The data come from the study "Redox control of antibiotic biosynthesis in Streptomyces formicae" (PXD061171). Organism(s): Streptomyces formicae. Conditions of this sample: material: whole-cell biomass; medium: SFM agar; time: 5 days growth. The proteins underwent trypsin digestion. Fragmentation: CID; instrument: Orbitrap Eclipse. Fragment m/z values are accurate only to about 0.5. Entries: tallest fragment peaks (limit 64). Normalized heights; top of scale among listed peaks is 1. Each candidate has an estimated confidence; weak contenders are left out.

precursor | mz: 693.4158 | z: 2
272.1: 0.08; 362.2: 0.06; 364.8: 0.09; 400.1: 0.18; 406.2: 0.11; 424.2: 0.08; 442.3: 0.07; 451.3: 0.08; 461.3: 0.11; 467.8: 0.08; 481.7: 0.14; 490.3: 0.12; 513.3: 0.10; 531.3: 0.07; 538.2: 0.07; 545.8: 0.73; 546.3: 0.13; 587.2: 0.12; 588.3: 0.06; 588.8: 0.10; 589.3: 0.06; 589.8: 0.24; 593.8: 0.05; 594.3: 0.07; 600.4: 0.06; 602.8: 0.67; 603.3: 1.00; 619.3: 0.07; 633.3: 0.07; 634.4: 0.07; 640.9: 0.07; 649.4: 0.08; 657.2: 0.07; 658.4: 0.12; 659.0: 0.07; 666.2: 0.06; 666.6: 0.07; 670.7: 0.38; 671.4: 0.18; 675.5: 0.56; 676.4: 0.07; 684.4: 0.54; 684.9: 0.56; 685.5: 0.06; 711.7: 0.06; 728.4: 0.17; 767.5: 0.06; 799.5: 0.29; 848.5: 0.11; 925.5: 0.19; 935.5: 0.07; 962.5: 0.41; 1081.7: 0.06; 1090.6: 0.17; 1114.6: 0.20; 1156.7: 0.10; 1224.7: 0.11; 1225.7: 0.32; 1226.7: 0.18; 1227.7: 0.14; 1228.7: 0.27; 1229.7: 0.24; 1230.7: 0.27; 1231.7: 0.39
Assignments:
451.3: y1 +K(tmtpro)
538.2: y2 +S
666.6: y3 +Q
767.5: y4 +T
925.5: y6 +GT
362.2: b1 +(tmtpro)-G
461.3: b2 +V
619.3: b4 +GT
848.5: b6 +TQ
935.5: b7 +S
649.4: y3-NH3
490.3: a3
684.4: parent-H2O^2
Sequences that fit:
1. (tmtpro)-GVGTTQSK(tmtpro) (prob. 90%)
Molecular formula: C47[13C]14H106N12[15N]4O19
Backbone bonds with an ion: 6 of 7
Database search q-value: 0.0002
Organism: Streptomyces formicae
Stretches of unproven order: G3-T4